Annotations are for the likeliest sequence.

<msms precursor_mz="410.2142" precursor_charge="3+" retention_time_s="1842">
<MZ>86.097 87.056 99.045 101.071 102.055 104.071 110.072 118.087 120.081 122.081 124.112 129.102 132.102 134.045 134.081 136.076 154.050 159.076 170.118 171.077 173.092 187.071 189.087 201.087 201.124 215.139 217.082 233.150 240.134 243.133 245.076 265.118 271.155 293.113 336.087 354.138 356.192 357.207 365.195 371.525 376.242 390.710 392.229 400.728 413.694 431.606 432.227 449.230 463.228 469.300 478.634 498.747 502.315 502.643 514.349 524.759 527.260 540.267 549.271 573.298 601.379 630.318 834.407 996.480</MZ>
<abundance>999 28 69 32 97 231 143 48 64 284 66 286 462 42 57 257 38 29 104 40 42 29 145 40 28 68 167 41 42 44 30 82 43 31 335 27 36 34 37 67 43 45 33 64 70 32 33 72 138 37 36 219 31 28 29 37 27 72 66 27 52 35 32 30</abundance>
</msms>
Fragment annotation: 132.10 = y1, 233.15 = y2, 217.08 = b2, 354.14 = b3, 413.69 = b7^2, 463.23 = b8^2, 996.48 = b9, 498.75 = b9^2, 549.27 = b10^2, 215.14 = y2-H2O, 540.27 = b10-H2O^2, 189.09 = a2, 173.09 = int. AT, 201.12 = int. TV, 86.10 = imm(L/I), 101.07 = imm(Q), 102.06 = imm(E), 110.07 = imm(H)
Top candidate: SEHQSRTVATL
ID confidence: firm, 99%
Close rivals: nothing close
Modified residues: none; Cleavages seen: 6 of 10; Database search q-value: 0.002; Protein's organism: Homo sapiens; Neutral mass: 1227.621 Da

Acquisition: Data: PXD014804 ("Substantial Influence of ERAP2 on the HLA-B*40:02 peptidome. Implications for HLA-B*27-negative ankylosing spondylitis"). The sample originates from Homo sapiens. Recorded for this sample: strain: HMy2.C1R transfected with HLA-B*40:02; material: B lymphoblastoid cells; extract: HLA class I-bound peptides (W6/32 immunoaffinity, acid elution). Protease treatment was omitted before the peptides were measured. The spectra come from Q Exactive, and fragmentation was by HCD.